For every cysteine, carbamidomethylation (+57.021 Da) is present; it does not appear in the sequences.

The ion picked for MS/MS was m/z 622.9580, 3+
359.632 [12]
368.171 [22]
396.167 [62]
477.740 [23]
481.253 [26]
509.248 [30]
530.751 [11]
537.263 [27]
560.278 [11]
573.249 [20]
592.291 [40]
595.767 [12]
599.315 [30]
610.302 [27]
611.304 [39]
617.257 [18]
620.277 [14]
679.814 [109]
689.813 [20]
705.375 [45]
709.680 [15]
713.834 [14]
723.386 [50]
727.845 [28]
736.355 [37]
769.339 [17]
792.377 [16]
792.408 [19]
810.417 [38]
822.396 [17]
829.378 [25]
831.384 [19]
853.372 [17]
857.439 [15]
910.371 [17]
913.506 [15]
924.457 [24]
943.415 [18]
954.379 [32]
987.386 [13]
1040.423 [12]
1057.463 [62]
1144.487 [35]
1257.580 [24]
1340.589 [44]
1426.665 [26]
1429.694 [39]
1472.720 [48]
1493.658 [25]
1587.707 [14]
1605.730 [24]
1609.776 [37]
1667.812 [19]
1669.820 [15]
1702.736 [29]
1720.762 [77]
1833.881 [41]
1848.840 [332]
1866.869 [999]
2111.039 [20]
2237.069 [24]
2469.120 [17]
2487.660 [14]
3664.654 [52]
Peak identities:
368.171  a3
396.167  b3
509.248  b4
592.291  b5-H2O
599.315  y5
610.302  b5
620.277  y11-H2O++
679.814  y12++
705.375  b6-H2O
723.386  b6
727.845  y13-NH3++
736.355  y13++
792.408  b7-H2O
810.417  b7
829.378  y7
924.457  b8
943.415  y8
1040.423  y9-NH3
1057.463  y9
1144.487  y10
1257.580  y11
1587.707  b14-H2O
1605.730  b14
1702.736  b15-H2O
1720.762  b15
1866.869  p
Top candidate: [-17.0265]-QFHITLSNNDDHSLDK (confidence 0.99)
Monoisotopic mass: 1865.8544 Da
Backbone bonds with an ion: 10 of 15

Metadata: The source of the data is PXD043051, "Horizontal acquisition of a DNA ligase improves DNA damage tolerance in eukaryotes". Species of origin: Adineta vaga. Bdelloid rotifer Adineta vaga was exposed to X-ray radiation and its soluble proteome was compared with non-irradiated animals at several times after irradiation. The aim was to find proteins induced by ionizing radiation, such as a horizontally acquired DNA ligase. Recorded for this sample: material: whole animal soluble protein extract. Proteolysis was carried out with trypsin. For these measurements the instrument was timsTOF Pro.